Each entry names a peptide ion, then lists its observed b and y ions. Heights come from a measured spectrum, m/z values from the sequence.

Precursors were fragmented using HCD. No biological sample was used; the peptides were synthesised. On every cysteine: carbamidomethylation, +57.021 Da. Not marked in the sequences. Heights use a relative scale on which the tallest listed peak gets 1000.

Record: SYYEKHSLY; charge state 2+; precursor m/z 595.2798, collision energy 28
182.081 = 208 [y1], 251.103 = 614 [b2], 295.165 = 139 [y2], 382.197 = 27 [y3], 388.701 = 11 [y6++], 404.685 = 75 [b6++], 414.166 = 118 [b3], 448.201 = 391 [b7++], 470.232 = 691 [y7++], 504.743 = 375 [b8++]
519.256 = 240 [y4], 543.209 = 42 [b4], 551.764 = 244 [y8++], 647.351 = 256 [y5], 671.304 = 15 [b5], 776.394 = 382 [y6], 808.362 = 41 [b6], 895.394 = 260 [b7], 939.457 = 1000 [y7], 1008.479 = 96 [b8]
1102.520 = 17 [y8]

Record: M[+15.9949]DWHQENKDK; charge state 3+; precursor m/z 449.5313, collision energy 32
147.113 = 652 [y1], 252.642 = 86 [y4++], 262.140 = 527 [y2], 381.193 = 67 [y6++], 390.235 = 148 [y3], 449.149 = 63 [b3], 449.723 = 1000 [y7++], 504.278 = 229 [y4], 542.762 = 135 [y8++], 586.208 = 43 [b4]
600.276 = 202 [y9++], 633.320 = 264 [y5], 761.379 = 319 [y6], 898.438 = 186 [y7]

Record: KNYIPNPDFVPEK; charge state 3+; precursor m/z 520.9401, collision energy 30
136.074 = 70 [imm(Y)], 147.113 = 120 [y1], 243.145 = 79 [b2], 276.155 = 33 [y2], 308.676 = 34 [b5++], 373.208 = 968 [y3], 406.208 = 101 [b3], 416.216 = 733 [y7++], 472.277 = 105 [y4], 519.293 = 1000 [b4]
521.764 = 52 [y9++], 616.345 = 112 [b5], 619.345 = 238 [y5], 730.388 = 291 [b6], 734.372 = 259 [y6], 831.425 = 572 [y7], 942.468 = 20 [b8], 945.468 = 10 [y8]

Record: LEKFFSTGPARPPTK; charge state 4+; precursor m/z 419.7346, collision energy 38
147.113 = 572 [y1], 243.134 = 162 [b2], 248.160 = 118 [y2], 256.157 = 100 [y7+++], 299.687 = 21 [y5++], 335.206 = 100 [y6++], 345.213 = 177 [y3], 371.229 = 65 [b3], 383.732 = 1000 [y7++], 412.243 = 789 [y8++]
442.266 = 727 [y4], 462.767 = 249 [y9++], 506.283 = 281 [y10++], 518.297 = 174 [b4], 579.817 = 74 [y11++], 598.367 = 246 [y5], 665.366 = 53 [b5], 666.359 = 25 [b12++], 669.404 = 656 [y6], 752.398 = 33 [b6]
766.457 = 692 [y7], 823.478 = 810 [y8], 924.526 = 232 [y9], 1011.558 = 337 [y10]

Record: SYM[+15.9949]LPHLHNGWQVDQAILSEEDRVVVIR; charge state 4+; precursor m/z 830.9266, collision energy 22
175.119 = 58 [y1], 251.103 = 162 [b2], 371.258 = 91 [y6++], 398.138 = 363 [b3], 511.222 = 204 [b4], 555.263 = 153 [b9++], 583.774 = 127 [b10++], 601.330 = 114 [y10++], 657.029 = 120 [y17+++], 657.872 = 157 [y11++]
676.814 = 432 [b11++], 714.414 = 230 [y12++], 740.843 = 769 [b12++], 749.933 = 269 [y13++], 776.077 = 63 [y20+++], 790.377 = 475 [b13++], 813.962 = 283 [y14++], 821.763 = 144 [y21+++], 847.891 = 214 [b14++], 871.476 = 839 [y15++]
905.144 = 97 [y23+++], 911.920 = 129 [b15++], 921.010 = 677 [y16++], 937.495 = 1000 [y24+++], 975.189 = 353 [y25+++], 985.039 = 451 [y17++], 995.477 = 83 [b8], 1024.201 = 273 [y26+++], 1106.590 = 83 [y19++]

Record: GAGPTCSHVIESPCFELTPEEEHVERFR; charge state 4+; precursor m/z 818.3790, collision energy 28
129.066 = 154 [b2], 175.119 = 145 [y1], 186.087 = 91 [b3], 283.140 = 12 [b4], 322.187 = 35 [y2], 422.233 = 67 [y6++], 434.193 = 34 [b9++], 443.218 = 30 [y10+++], 478.288 = 72 [y3], 486.754 = 68 [y7++]
490.735 = 37 [b10++], 551.275 = 116 [y8++], 555.256 = 56 [b11++], 598.772 = 47 [b12++], 647.298 = 64 [b13++], 659.976 = 40 [y15+++], 664.323 = 705 [y10++], 692.327 = 566 [y16+++], 714.847 = 568 [y11++], 721.337 = 91 [y17+++]
727.314 = 53 [b14++], 768.309 = 91 [b8], 771.389 = 831 [y12++], 835.910 = 620 [y13++], 843.458 = 54 [y6], 867.378 = 179 [b9], 909.444 = 1000 [y14++], 980.462 = 132 [b10], 989.460 = 456 [y15++], 1029.143 = 69 [y25+++]
1037.986 = 649 [y16++], 1081.502 = 232 [y17++], 1109.504 = 124 [b11], 1146.024 = 197 [y18++], 1196.536 = 198 [b12], 1202.566 = 115 [y19++], 1252.100 = 46 [y20++], 1327.639 = 53 [y10]

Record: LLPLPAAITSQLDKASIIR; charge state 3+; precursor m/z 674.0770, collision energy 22
175.119 = 4 [y1], 227.175 = 272 [b2], 324.228 = 32 [b3], 344.229 = 3 [y6++], 437.312 = 29 [b4], 488.319 = 3 [y4], 559.356 = 3 [y5], 565.830 = 3 [y10++], 616.354 = 9 [y11++], 672.896 = 12 [y12++]
687.451 = 7 [y6], 708.414 = 20 [y13++], 743.933 = 11 [y14++], 792.459 = 786 [y15++], 802.478 = 2 [y7], 849.001 = 34 [y16++], 897.528 = 1000 [y17++], 954.070 = 2 [y18++], 1344.785 = 2 [y12]

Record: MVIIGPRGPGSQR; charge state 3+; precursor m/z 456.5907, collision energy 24
175.119 = 38 [y1], 231.116 = 164 [b2], 303.178 = 24 [y2], 344.200 = 45 [b3], 427.733 = 40 [y8++], 456.244 = 369 [y9++], 512.786 = 365 [y10++], 569.328 = 1000 [y11++], 611.359 = 22 [b6], 618.862 = 223 [y12++]

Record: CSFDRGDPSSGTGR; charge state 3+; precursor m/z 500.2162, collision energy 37
175.119 = 867 [y1], 232.140 = 143 [y2], 248.070 = 167 [b2], 331.167 = 171 [y7++], 390.210 = 493 [y4], 477.242 = 841 [y5], 495.242 = 341 [y10++], 552.755 = 173 [y11++], 564.274 = 469 [y6], 626.289 = 568 [y12++]
661.326 = 1000 [y7], 669.805 = 541 [y13++], 838.315 = 354 [b7]